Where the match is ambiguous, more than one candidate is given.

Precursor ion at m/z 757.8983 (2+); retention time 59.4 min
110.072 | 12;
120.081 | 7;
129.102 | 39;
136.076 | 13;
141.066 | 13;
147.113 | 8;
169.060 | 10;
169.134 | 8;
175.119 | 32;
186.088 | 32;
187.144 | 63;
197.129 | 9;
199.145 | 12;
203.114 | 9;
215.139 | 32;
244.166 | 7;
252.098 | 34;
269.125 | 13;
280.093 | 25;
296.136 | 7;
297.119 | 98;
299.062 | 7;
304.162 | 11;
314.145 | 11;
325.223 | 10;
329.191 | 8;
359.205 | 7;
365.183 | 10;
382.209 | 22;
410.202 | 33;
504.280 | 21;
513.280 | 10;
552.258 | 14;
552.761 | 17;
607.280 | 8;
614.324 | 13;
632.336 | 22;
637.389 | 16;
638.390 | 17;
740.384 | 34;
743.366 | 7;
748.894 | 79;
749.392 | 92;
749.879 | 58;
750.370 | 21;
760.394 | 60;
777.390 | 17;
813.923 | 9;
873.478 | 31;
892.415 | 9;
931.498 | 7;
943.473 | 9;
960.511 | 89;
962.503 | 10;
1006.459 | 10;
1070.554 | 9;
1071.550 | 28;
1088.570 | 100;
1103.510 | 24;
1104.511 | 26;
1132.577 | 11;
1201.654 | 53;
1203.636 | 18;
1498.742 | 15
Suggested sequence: (+57.02)-QQIQSIQQSIER
Posterior probability: 75%
Competing matches: other, probability 25%
Assignments: 175.119 [y1]; 186.088 [b1]; 296.136 [b2-H2O]; 297.119 [b2-NH3]; 304.162 [y2]; 314.145 [b2]; 410.202 [b3-NH3]; 504.280 [y4]; 614.324 [y5-H2O]; 632.336 [y5]; 743.366 [y6-NH3]; 748.894 [prec-H2O++]; 749.392 [prec-NH3++]; 760.394 [y6]; 873.478 [y7]; 960.511 [y8]; 1070.554 [y9-H2O]; 1071.550 [y9-NH3]; 1088.570 [y9]; 1201.654 [y10]

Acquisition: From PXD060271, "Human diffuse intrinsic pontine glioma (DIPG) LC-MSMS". Material from Homo sapiens was analysed. Experimental condition: material: cells; extract: anti-Flag immunoprecipitation. Digest: trypsin. Precursors were fragmented using HCD; instrument: Q Exactive HF.